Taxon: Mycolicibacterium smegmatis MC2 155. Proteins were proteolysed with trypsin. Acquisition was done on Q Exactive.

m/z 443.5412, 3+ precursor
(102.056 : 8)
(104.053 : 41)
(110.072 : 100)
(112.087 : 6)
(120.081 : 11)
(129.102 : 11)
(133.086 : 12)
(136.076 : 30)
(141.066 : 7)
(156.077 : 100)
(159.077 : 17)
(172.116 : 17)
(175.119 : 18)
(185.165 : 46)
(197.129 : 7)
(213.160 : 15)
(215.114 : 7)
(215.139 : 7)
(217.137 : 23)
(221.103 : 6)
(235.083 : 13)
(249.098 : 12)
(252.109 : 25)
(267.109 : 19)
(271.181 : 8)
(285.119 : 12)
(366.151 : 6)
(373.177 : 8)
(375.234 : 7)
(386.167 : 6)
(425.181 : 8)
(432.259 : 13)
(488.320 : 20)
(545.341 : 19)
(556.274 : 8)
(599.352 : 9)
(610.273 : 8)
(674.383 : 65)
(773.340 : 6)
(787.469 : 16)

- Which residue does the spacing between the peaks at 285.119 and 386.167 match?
  The match is threonine (T): gap 101.048, residue mass 101.048.

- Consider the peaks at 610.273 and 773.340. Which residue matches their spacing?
  The spacing comes out at 163.067. That corresponds to tyrosine (Y), residue mass 163.063.

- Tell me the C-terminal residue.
  H, that is, histidine.

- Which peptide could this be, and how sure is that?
  MLNHNYIGTEH
How sure: 99%
Other possibilities: -

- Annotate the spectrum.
  156.077 [y1] | 285.119 [y2] | 386.167 [y3] | 556.274 [y5] | 610.273 [b5] | 773.340 [b6] | 267.109 [y2-H2O] | 425.181 [y4-H2O] | 217.137 [a2] | 141.066 [internal GT-H2O] | 159.077 [internal GT] | 252.109 [internal NH] | 366.151 [internal NHN] | 102.056 [E immonium] | 104.053 [M immonium] | 110.072 [H immonium] | 136.076 [Y immonium]

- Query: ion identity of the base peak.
  The peak at m/z 156.077 comes from y1, that is, the last residue (H), charge 1+.

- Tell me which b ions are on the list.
  b5 and b6.